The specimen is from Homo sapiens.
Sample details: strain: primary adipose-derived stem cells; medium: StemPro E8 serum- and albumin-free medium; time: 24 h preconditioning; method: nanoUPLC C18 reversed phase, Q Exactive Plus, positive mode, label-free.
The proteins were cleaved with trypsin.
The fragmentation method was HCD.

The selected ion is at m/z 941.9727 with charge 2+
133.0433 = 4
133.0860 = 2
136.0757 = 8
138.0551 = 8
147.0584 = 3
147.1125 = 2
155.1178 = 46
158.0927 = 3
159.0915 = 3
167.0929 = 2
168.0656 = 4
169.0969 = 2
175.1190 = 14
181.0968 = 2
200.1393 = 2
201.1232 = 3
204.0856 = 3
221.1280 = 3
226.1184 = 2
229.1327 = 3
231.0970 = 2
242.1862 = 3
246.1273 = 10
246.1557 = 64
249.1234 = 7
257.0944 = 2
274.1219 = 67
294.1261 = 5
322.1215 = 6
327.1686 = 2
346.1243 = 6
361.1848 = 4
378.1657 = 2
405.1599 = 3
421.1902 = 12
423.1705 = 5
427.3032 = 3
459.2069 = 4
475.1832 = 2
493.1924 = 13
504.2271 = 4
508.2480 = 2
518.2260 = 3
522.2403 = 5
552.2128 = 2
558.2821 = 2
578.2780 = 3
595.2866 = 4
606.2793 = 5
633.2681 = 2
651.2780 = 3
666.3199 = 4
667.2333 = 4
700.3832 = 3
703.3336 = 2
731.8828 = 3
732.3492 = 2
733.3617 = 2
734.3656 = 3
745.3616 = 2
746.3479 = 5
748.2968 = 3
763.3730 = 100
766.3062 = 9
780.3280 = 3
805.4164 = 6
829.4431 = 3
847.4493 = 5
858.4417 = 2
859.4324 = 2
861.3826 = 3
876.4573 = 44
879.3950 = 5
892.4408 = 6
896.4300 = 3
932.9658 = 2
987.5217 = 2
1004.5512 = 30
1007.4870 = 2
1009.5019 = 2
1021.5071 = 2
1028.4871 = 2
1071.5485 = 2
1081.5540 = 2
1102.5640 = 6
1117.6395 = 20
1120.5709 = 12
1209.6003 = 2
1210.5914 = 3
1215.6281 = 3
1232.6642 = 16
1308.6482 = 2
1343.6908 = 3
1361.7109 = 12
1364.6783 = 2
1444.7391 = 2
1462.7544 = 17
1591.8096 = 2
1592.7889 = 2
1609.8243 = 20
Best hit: [Carbamyl]-VMFTEDLKLPASFDAR
Estimated confidence: 0.99
Theoretical neutral mass: 1881.9295 Da | Error: +0.7 ppm | Matched intensity: 76% | Bonds covered: 14 of 15 | Protein match: Cathepsin B (CTSB, P07858) | Residues: 72-87 | Protein's organism: Homo sapiens | Neutral mass: 1881.931 Da
What each peak is: y1 +R (175.1190), y2 +A (246.1557), y3 +D (361.1848), y4 +F (508.2480), y5 +S (595.2866), y6 +A (666.3199), y7 +P (763.3730), y8 +L (876.4573), y9 +K (1004.5512), y10 +L (1117.6395), y11 +D (1232.6642), y12 +E (1361.7109), y13 +T (1462.7544), y13(2+) (731.8828), y14 +F (1609.8243), y14(2+) (805.4164), b2 +[Carbamyl]-VM (274.1219), b3 +F (421.1902), b4 +T (522.2403), b5 +E (651.2780), b6 +D (766.3062), b7 +L (879.3950), b8 +K (1007.4870), b9 +L (1120.5709), y1-17 (158.0927), y2-17 (229.1327), y7-18 (745.3616), y7-17 (746.3479), y8-18 (858.4417), y8-17 (859.4324), y9-17 (987.5217), y11-17 (1215.6281), y12-18 (1343.6908), y13-18 (1444.7391), y14-18 (1591.8096), y14-17 (1592.7889), b4-18 (504.2271), b5-18 (633.2681), b6-18 (748.2968), b7-18 (861.3826), b9-18 (1102.5640), a2 (246.1273), p-18(2+) (932.9658), int. PA (169.0969), int. FT-28 (221.1280), int. TE (231.0970), int. LK (242.1862), int. FT (249.1234), int. TED (346.1243), int. FTE (378.1657), int. TEDL (459.2069), int. FTED (493.1924), int. PASFD (518.2260)